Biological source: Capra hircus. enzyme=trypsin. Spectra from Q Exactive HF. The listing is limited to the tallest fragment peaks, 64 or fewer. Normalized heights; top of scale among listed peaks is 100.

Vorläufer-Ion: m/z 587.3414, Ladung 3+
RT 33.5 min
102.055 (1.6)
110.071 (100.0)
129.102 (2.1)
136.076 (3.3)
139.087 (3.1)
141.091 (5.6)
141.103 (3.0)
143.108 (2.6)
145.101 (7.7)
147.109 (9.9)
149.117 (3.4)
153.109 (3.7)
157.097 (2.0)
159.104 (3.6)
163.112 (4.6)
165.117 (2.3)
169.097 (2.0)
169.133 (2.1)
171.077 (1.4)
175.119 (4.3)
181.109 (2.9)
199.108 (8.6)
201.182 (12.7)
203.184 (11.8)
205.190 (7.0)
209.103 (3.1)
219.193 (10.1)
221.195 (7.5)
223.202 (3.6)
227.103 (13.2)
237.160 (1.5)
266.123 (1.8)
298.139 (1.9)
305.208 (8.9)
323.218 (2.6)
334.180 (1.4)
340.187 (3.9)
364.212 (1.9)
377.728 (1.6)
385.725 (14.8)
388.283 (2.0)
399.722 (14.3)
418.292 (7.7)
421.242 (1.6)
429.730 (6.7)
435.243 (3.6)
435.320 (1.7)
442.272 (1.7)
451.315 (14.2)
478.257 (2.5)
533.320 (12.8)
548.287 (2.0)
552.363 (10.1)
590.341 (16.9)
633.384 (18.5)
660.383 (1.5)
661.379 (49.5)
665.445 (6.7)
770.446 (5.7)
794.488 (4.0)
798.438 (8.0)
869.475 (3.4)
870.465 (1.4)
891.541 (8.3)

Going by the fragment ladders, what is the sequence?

With m/z 587.3414 and charge 3+, the precursor has a neutral mass of 1759.002 Da.

y series, C-terminal end first, starting from the mass of water plus a proton (19.018):
y1 451.315: +432.297 = K(+304.21)
y2 552.363: +101.048 = T
y3 665.445: +113.082 = L/I
y4 794.488: +129.043 = E
y5 891.541: +97.053 = P
Difference between MH+ and the last y ion: 868.47 = an unassigned stretch

b series from the N-terminal end, starting value H+ (1.007):
b1 418.292: +417.285 = L/I with the terminal +304.21
b2 533.320: +115.028 = D
b3 590.341: +57.021 = G
b4 661.379: +71.038 = A
b5 798.438: +137.059 = H
b6 869.475: +71.037 = A

The peptide comes out as (+304.21)-LDGAHAPELTK(+304.21), calculated mass 1759.009 Da. The steps do not tell L from I, so the letters chosen there are not shown by the ladders.

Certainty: 99%
Marked peaks: {"102.055": "Imm-E", "110.071": "Imm-H", "141.103": "int(AP-CO)", "169.097": "int(AP)", "181.109": "int(AH-CO)", "199.108": "int(PE-CO)", "209.103": "int(AH)", "227.103": "int(PE)", "266.123": "int(GAH)", "298.139": "int(APE)", "340.187": "int(PEL)", "399.722": "b5^2+", "418.292": "b1", "435.243": "b6^2+", "451.315": "y1", "533.320": "b2", "548.287": "b8^2+", "552.363": "y2", "590.341": "b3", "633.384": "a4", "661.379": "b4", "665.445": "y3", "770.446": "a5", "794.488": "y4", "798.438": "b5", "869.475": "b6", "891.541": "y5"}